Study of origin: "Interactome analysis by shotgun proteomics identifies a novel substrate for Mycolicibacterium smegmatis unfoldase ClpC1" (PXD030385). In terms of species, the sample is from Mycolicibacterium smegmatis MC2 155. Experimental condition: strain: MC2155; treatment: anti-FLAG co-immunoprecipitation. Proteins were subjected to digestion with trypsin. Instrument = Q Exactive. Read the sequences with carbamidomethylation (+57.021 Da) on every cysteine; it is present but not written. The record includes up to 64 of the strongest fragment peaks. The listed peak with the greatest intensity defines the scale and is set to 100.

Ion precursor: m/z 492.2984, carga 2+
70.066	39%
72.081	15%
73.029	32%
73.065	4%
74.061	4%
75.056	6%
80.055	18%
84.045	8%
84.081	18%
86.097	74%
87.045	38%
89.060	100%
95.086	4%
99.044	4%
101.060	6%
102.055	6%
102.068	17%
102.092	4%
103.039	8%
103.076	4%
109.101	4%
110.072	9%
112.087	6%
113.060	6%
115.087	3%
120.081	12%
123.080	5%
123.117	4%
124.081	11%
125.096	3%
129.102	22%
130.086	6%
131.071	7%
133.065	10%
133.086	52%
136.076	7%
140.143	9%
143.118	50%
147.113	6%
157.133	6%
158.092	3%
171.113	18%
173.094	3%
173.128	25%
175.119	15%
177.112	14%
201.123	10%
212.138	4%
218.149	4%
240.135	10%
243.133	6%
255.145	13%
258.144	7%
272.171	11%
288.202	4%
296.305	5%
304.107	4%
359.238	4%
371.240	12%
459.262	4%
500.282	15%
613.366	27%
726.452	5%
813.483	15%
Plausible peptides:
  GISILEVPR (confidence 99%)
Modifications: none
Calculated mass: 982.5811 Da
Error: +1.1 ppm
Bond coverage: 6 of 8
Source protein: Uncharacterized tRNA/rRNA methyltransferase MSMEG_6073/MSMEI_5913 (MSMEG_6073, A0R557)
Taxon: Mycolicibacterium smegmatis
Order taken from the database: G1-I2
Peak labels:
- y1+, 175.119
- y2+, 272.171
- y3+, 371.240
- y4+, 500.282
- y6+, 726.452
- y7+, 813.483
- b2+, 171.113
- b3+, 258.144
- y1-NH3+, 158.092
- y2-NH3+, 255.145
- b3-H2O+, 240.135
- a2+, 143.118
- Imm-P, 70.066
- Imm-V, 72.081
- Imm-E-H2O, 84.045
- Imm-L/I, 86.097
- Imm-E, 102.055
- Imm-R-NH3, 112.087